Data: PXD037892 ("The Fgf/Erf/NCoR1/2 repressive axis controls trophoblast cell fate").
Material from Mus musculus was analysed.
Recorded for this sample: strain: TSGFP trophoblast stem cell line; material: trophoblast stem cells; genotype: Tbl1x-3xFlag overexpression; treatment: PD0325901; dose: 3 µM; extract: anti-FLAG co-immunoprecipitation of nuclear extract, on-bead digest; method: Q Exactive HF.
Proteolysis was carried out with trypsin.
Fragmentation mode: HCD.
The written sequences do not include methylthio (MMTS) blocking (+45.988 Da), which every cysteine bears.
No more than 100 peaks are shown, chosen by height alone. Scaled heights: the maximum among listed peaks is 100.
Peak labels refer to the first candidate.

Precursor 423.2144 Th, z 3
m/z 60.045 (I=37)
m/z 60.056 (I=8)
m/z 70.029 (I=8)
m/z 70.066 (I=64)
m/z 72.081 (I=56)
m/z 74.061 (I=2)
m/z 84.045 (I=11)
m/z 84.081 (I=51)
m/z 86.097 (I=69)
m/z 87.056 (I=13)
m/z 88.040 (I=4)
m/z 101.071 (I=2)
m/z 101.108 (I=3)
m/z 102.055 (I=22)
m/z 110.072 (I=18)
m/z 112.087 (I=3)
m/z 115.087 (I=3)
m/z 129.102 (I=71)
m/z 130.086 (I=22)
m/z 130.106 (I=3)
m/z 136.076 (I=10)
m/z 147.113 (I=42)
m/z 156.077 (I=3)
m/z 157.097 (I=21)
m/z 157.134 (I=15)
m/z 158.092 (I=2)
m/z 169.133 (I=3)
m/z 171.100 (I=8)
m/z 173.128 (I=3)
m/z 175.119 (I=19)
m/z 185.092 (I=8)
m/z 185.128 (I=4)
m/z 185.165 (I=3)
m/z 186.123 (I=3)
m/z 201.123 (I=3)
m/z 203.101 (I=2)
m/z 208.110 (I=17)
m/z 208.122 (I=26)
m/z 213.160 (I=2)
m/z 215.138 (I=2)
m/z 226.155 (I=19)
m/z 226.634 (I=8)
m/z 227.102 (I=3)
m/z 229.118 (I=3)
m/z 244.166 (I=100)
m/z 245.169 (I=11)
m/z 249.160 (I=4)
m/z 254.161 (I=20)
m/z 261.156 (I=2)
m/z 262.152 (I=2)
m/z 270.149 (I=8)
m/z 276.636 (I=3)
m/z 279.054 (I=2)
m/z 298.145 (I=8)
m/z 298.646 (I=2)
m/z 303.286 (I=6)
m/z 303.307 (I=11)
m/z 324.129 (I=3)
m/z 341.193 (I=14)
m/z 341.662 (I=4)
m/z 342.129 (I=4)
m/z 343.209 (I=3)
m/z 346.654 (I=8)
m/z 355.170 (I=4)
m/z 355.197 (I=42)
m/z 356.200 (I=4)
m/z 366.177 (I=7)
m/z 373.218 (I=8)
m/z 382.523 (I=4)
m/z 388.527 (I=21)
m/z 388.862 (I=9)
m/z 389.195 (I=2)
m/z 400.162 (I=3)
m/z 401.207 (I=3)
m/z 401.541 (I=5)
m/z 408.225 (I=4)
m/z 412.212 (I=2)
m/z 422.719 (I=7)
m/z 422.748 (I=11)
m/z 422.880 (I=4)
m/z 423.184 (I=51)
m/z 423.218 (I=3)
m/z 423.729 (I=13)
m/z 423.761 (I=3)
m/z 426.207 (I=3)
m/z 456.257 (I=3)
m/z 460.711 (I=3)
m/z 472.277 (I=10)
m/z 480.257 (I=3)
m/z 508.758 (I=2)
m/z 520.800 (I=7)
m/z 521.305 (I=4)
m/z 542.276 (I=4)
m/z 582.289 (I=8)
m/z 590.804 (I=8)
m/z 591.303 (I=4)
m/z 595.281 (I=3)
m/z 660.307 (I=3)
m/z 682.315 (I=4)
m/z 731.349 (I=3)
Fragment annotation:
- y1 +K, 147.113
- y1++, 74.061
- y2 +P, 244.166
- y4 +VE, 472.277
- y9++, 542.276
- y10++ +P, 590.804
- b2 +SP, 185.092
- b3 +R, 341.193
- b3++, 171.100
- b6 +PED, 682.315
- b6++, 341.662
- y1-H2O, 129.102
- y1-NH3, 130.086
- y2-H2O, 226.155
- y3-H2O, 355.197
- y10-NH3++, 582.289
- a1, 60.045
- a2, 157.097
- p+++, 423.218
- internal-VE-CO, 201.123
- internal-PE, 227.102
- internal-VE, 229.118
- internal-PR, 254.161
- internal-PED, 342.129
- internal-PRPE, 480.257
- internal-PRPED, 595.281
- imm(P), 70.066
- imm(V), 72.081
- imm(E-H2O), 84.045
- imm(K-NH3), 84.081
- imm(N), 87.056
- imm(D), 88.040
- imm(K), 101.108
- imm(E), 102.055
- imm(R-NH3), 112.087
- y1-H2O isotope, 130.106
- y2 isotope, 245.169
- y3-H2O isotope, 356.200
- y10++ isotope, 591.303
Candidate: SPRPEDNVEPK
Estimated confidence: 0.99
Calculated monoisotopic mass: 1266.6204 Da
Precursor mass error: +0.7 ppm
Matched intensity: 60%
Backbone bonds with an ion: 7 of 10
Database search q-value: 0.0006
Protein: Protein Shroom2 (Shroom2, A2ALU4)
Taxon: Mus musculus
Another precursor seems to contribute: LADHFGGK, 2+, precursor 422.72. Ions: b2 185.128, y3 261.156, y4 408.225, y6 660.307, y7 731.349